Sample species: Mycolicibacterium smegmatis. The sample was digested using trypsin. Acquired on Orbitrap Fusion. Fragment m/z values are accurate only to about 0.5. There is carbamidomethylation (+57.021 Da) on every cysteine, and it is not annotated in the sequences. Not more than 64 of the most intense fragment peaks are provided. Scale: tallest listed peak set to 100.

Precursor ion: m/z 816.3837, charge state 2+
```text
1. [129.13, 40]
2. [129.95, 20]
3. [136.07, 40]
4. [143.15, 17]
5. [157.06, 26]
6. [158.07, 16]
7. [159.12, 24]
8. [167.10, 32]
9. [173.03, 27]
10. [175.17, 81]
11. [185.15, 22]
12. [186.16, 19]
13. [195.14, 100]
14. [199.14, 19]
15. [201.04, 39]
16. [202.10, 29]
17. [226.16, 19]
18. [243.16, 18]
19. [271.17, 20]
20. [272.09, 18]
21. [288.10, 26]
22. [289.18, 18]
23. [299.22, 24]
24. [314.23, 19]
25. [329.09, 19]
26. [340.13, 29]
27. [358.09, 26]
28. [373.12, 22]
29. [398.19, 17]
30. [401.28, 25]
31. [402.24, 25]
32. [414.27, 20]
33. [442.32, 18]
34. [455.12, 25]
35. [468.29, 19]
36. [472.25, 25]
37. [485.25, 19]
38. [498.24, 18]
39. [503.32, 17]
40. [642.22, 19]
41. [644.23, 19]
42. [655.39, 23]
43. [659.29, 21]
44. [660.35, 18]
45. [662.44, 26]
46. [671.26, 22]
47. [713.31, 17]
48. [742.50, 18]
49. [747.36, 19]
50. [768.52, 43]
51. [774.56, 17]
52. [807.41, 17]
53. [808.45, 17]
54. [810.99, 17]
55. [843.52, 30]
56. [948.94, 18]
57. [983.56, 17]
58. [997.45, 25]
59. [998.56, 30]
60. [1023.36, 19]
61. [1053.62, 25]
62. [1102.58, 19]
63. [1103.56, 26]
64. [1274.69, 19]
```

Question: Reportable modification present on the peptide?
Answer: Modifications to report: none.

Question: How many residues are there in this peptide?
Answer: The peptide is 13 residues long.

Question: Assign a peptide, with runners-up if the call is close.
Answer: HGYNYNDIAVFYR - 0.99

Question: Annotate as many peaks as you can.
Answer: 136.07 is immonium Y; 157.06 is y1-H2O; 167.10 is a2; 175.17 is y1; 195.14 is b2; 340.13 is b3-H2O; 358.09 is b3; 442.32 is y7^2; 455.12 is b4-NH3; 468.29 is y3-NH3; 472.25 is b4; 485.25 is y3; 655.39 is y5; 768.52 is y6; 807.41 is parent-H2O^2; 997.45 is y8; 1274.69 is y10

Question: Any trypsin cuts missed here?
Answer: Missed cleavages: none.

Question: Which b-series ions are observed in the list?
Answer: b2, b3 and b4.

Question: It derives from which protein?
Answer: ATP-dependent DNA helicase (pcrA, A0R3N3), residues 368 to 380.